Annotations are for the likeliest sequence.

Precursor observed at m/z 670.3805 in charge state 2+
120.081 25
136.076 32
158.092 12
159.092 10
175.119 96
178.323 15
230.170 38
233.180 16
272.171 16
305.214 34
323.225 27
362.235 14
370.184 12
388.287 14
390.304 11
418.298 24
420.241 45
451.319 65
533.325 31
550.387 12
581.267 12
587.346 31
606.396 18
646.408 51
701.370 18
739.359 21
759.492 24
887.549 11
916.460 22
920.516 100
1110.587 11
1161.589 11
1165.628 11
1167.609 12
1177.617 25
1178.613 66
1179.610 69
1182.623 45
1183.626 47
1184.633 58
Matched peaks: 136.08 [Y immonium] | 158.09 [y1-NH3] | 175.12 [y1] | 305.21 [whole tag] | 420.24 [b1] | 533.33 [b2] | 581.27 [y4] | 646.41 [b3] | 759.49 [b4] | 887.55 [b5] | 920.52 [y7]
Interpretation: (+304.21)-DILIQYDR (99%)
Modified residues: a TMTpro tag on the N-terminus
Monoisotopic mass: 1338.7468 Da
Share of listed intensity explained: 37%
Backbone bonds with an ion: 6 of 7
Source protein: Small ribosomal subunit protein uS9 (RPS16, P62249)
Protein positions: 110-117
Taxon: Homo sapiens
Neutral mass: 1338.746 Da
Order not fixed by the main ion series: Y6-D7

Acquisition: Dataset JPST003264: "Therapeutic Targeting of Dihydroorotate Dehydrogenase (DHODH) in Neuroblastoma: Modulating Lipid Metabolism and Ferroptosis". The sample analysed here came from Homo sapiens. Sample details: strain: SK-N-BE(2)C; material: cells; medium: DMEM with 10% fetal bovine serum; mixed conditions: Regorafenib vs DMSO vehicle, DHODH shRNA knockdown vs LacZ control; fraction: fraction 7. Protease for the digest: trypsin. The fragmentation method was HCD, and the measurements were made on Orbitrap Fusion Lumos.